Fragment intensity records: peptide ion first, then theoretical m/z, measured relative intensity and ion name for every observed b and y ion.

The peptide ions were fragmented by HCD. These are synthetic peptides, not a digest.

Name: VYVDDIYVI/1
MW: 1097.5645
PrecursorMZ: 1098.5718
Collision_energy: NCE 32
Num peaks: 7
231.17 3 y2+
263.14 100 b2+
362.21 23 b3+
477.23 13 b4+
592.26 38 b5+
705.35 18 b6+
868.41 5 b7+

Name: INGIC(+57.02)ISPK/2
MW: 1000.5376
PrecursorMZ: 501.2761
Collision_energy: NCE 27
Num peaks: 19
147.11 3 y1+
228.13 35 b2+
244.17 20 y2+
285.16 17 b3+
302.66 2 y5++
331.20 25 y3+
359.20 1 y6++
387.71 1 y7++
398.24 2 b4+
444.28 8 y4+
444.73 10 y8++
558.27 2 b5+
604.31 68 y5+
671.35 1 b6+
717.40 10 y6+
758.39 1 b7+
774.42 100 y7+
855.44 1 b8+
888.46 68 y8+

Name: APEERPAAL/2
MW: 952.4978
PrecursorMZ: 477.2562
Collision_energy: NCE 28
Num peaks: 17
132.10 6 y1+
169.10 11 b2+
203.14 2 y2+
298.14 1 b3+
340.67 2 b6++
371.23 2 y4+
376.19 9 b7++
411.71 5 b8++
441.74 100 y8++
527.33 3 y5+
583.28 3 b5+
656.37 14 y6+
680.34 1 b6+
751.37 5 b7+
785.42 36 y7+
822.41 6 b8+
882.47 8 y8+

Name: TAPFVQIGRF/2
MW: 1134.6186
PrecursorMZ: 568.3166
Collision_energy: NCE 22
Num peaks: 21
166.09 1 y1+
173.09 4 b2+
270.14 1 b3+
322.19 1 y2+
360.21 1 y6++
379.21 2 y3+
417.21 1 b4+
433.75 1 y7++
482.27 100 y8++
485.78 1 b9++
492.29 2 y4+
516.28 1 b5+
517.79 1 y9++
620.35 3 y5+
644.34 1 b6+
719.42 2 y6+
757.42 1 b7+
814.45 1 b8+
866.49 1 y7+
963.54 5 y8+
970.55 1 b9+

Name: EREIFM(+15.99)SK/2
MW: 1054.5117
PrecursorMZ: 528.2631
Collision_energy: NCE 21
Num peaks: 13
147.11 14 y1+
234.14 18 y2+
286.15 4 b2+
381.18 9 y3+
411.69 3 b6++
415.19 4 b3+
455.21 4 b7++
463.74 100 y7++
641.33 4 y5+
675.35 9 b5+
770.38 4 y6+
822.38 16 b6+
909.41 12 b7+

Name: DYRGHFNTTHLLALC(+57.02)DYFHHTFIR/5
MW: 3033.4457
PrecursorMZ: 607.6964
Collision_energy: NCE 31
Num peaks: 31
175.12 33 y1+
315.14 10 b5++
337.19 15 y5++
388.68 7 b6++
405.72 13 y6++
410.52 23 b10+++
435.27 9 y3+
448.21 35 b11+++
485.91 15 b12+++
509.59 25 b13+++
536.32 23 y4+
546.75 12 b9++
560.79 23 y8++
564.95 5 y13+++
602.64 12 y14+++
615.28 100 b10++
618.30 22 y9++
629.28 17 b5+
648.33 6 y15+++
671.82 38 b11++
673.38 40 y5+
698.32 59 y10++
728.36 18 b12++
753.71 8 y18+++
754.86 42 y11++
763.88 25 b13++
790.38 76 y12++
810.44 25 y6+
846.92 37 y13++
848.42 11 y20+++
1092.49 12 b9+

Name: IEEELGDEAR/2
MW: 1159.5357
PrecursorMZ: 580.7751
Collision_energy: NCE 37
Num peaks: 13
175.12 32 y1+
243.13 66 b2+
246.16 41 y2+
330.67 1 y6++
372.18 15 b3+
375.20 50 y3+
490.23 11 y4+
501.22 5 b4+
547.25 96 y5+
660.33 64 y6+
789.37 42 y7+
918.42 100 y8+
1047.46 44 y9+

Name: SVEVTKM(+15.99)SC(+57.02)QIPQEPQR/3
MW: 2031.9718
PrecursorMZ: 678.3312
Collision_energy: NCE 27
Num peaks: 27
175.12 3 y1+
187.11 16 b2+
316.15 10 b3+
377.70 29 y6++
400.23 7 y3+
415.22 3 b4+
516.27 2 b5+
519.73 2 b9++
529.27 5 y4+
583.76 6 b10++
640.30 6 b11++
657.33 4 y5+
695.32 1 y11++
754.38 100 y6+
759.36 3 y12++
791.40 1 b7+
809.89 6 y13++
859.42 6 y14++
867.47 5 y7+
878.43 2 b8+
923.94 16 y15++
995.53 2 y8+
1038.46 4 b9+
1155.56 1 y9+
1166.52 10 b10+
1242.59 1 y10+
1279.60 5 b11+

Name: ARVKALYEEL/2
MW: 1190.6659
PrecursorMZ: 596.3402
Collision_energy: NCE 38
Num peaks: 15
132.10 73 y1+
228.15 27 b2+
261.14 9 y2+
263.68 6 b5++
320.22 9 b6++
327.21 13 b3+
401.75 8 b7++
455.31 40 b4+
466.27 14 b8++
526.35 65 b5+
530.79 12 b9++
639.43 100 b6+
802.49 55 b7+
931.54 93 b8+
1060.58 21 b9+

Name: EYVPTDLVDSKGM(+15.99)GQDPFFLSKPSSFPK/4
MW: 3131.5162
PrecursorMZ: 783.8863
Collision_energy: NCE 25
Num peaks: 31
147.11 3 y1+
244.17 14 y2+
293.11 71 b2+
392.18 12 b3+
439.24 2 y8++
495.78 3 y9++
569.32 4 y10++
662.35 18 y6+
691.38 35 y12++
701.02 8 y19+++
739.36 6 y20+++
748.89 4 y13++
772.38 13 y21+++
790.45 4 y7+
810.08 6 y22+++
818.39 2 b7+
841.43 4 y15++
848.42 17 y23+++
877.48 12 y8+
882.10 13 y24+++
885.76 3 b24+++
914.45 100 y25+++
943.46 7 y17++
947.48 9 y26+++
990.56 9 y9+
1007.51 2 y18++
1051.02 7 y19++
1108.54 6 y20++
1137.63 5 y10+
1158.07 4 y21++
1381.75 6 y12+

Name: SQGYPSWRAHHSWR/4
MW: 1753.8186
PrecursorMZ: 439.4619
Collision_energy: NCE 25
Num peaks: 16
175.12 1 y1+
216.10 14 b2+
273.12 2 b3+
293.15 9 y4++
361.20 1 y2+
408.20 3 y9+++
440.55 100 y10+++
448.23 6 y3+
475.25 1 y7++
494.91 5 y11+++
513.92 21 y12+++
556.60 1 y13+++
568.29 4 y8++
585.29 2 y4+
611.80 14 y9++
660.33 77 y10++

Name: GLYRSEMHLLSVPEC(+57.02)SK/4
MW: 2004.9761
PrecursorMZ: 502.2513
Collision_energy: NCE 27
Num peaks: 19
147.11 10 y1+
171.11 8 b2+
234.14 4 y2+
310.64 100 y5++
394.18 14 y3+
429.89 2 b11+++
487.73 31 b8++
490.28 1 b4+
523.22 14 y4+
544.27 32 b9++
577.31 1 b5+
600.81 30 b10++
612.63 3 y15+++
620.27 73 y5+
644.33 68 b11++
693.86 6 b12++
706.35 3 b6+
837.39 4 b7+
974.45 4 b8+

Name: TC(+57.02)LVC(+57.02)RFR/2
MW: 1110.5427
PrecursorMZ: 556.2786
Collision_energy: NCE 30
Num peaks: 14
175.12 100 y1+
262.09 100 b2+
322.19 23 y2+
369.20 4 y5++
375.17 55 b3+
425.74 24 y6++
474.24 6 b4+
478.29 5 y3+
505.75 31 y7++
638.32 17 y4+
737.39 10 y5+
790.37 16 b6+
850.47 16 y6+
937.44 19 b7+

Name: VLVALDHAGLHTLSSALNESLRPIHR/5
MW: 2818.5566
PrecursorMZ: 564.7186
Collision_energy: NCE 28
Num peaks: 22
175.12 7 y1+
213.16 47 b2+
312.23 4 b3+
439.77 6 y7++
504.29 6 y8++
561.31 10 y9++
563.82 3 b11++
565.32 100 y15+++
611.00 4 y16+++
617.85 9 y10++
653.37 78 y11++
667.70 4 y18+++
691.38 6 y19+++
696.89 14 y12++
737.07 6 y20+++
740.40 46 y13++
775.41 13 y21+++
796.95 17 y14++
813.11 11 y22+++
836.79 16 y23+++
836.80 16 b24+++
847.47 15 y15++